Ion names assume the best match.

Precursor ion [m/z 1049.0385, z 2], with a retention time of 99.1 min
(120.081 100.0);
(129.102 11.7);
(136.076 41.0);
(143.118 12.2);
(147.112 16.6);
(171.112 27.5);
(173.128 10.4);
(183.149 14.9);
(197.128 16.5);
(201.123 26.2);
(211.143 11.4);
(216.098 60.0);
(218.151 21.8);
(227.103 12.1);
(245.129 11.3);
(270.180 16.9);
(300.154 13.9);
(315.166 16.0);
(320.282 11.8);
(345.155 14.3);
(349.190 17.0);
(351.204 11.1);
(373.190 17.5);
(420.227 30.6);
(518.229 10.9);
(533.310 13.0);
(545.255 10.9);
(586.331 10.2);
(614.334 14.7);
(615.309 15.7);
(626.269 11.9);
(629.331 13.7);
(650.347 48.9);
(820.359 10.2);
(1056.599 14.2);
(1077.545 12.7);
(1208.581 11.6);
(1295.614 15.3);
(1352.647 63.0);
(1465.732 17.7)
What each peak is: immonium F at 120.081, y1-H2O at 129.102, a2 at 143.118, y1 at 147.112, b2 at 171.112, y2-NH3 at 201.123, int NT at 216.098, y2 at 218.151, b3 at 270.180, int AEV at 300.154, int VNT at 315.166, y3 at 349.190, y4 at 420.227, y5 at 533.310, b6-H2O at 614.334, b6-NH3 at 615.309, y11 at 1077.545, y14 at 1352.647, y15 at 1465.732
What it could be:
* GLVNTFIGSMSASAEVLAMAK, probability 99%
Modified residues: none | Mass error: -1.0 ppm | Backbone bonds with an ion: 10 of 20 | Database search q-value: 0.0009 | Order not fixed by the main ion series: G1-L2, N4-F6, G8-M10, S11-V16

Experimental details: Organism: Drosophila melanogaster. Protease used: trypsin. Fragmentation: HCD; instrument: Q Exactive.